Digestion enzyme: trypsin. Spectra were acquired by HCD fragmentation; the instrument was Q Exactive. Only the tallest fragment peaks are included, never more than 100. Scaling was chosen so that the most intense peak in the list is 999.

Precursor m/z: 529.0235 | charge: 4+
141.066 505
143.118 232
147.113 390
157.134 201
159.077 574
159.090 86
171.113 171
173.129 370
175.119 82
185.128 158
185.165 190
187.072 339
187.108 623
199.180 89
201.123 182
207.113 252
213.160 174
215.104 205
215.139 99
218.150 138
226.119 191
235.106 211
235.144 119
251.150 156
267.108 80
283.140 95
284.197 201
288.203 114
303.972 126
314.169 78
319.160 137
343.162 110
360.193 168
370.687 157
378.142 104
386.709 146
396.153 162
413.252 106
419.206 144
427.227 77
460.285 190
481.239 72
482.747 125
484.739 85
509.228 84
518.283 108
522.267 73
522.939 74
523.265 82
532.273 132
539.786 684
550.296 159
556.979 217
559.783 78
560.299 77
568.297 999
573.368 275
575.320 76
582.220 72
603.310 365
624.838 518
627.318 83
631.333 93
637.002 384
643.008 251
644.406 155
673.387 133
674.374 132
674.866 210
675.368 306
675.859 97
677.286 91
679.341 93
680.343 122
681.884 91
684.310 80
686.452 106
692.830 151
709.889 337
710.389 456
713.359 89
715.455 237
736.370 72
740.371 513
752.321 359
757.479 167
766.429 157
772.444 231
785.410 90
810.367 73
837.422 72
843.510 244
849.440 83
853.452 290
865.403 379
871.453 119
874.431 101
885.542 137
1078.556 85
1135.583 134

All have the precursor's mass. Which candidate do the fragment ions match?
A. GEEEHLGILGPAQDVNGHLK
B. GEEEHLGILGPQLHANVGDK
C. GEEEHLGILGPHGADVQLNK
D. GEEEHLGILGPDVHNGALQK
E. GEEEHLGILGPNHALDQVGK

GEEEHLGILGPQLHANVGDK (B). The counts of b and y ions that match are 15 for A, 22 for B, 15 for C, 15 for D and 16 for E.

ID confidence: 99%
Fragment assignments: 147.113 -> y1 +K, 319.160 -> y3 +GD, 532.273 -> y5 +NV, 603.310 -> y6 +A, 740.371 -> y7 +H, 370.687 -> y7^2+, 853.452 -> y8 +L, 427.227 -> y8^2+, 1078.556 -> y10 +PQ, 539.786 -> y10^2+, 360.193 -> y10^3+, 1135.583 -> y11 +G, 568.297 -> y11^2+, 624.838 -> y12^2+ +L, 709.889 -> y14^2+ +GI, 766.429 -> y15^2+ +L, 556.979 -> y16^3+ +H, 643.008 -> y18^3+ +EE, 187.072 -> b2 +GE, 582.220 -> b5 +EEH, 752.321 -> b7 +LG, 865.403 -> b8 +I, 482.747 -> y9-17^2+, 559.783 -> y11-17^2+, 677.286 -> b6-18, 159.077 -> a2, 283.140 -> int GPQ, 284.197 -> int LGI, 378.142 -> int EEH-18, 396.153 -> int EEH, 710.389 -> y14^2+ iso1
Looks chimeric with: DVQAALTLAR, 2+, precursor 529.30. Ions: 175.119 -> y1, 215.104 -> b2, 343.162 -> b3, 460.285 -> y4, 573.368 -> y5, 644.406 -> y6, 843.510 -> y8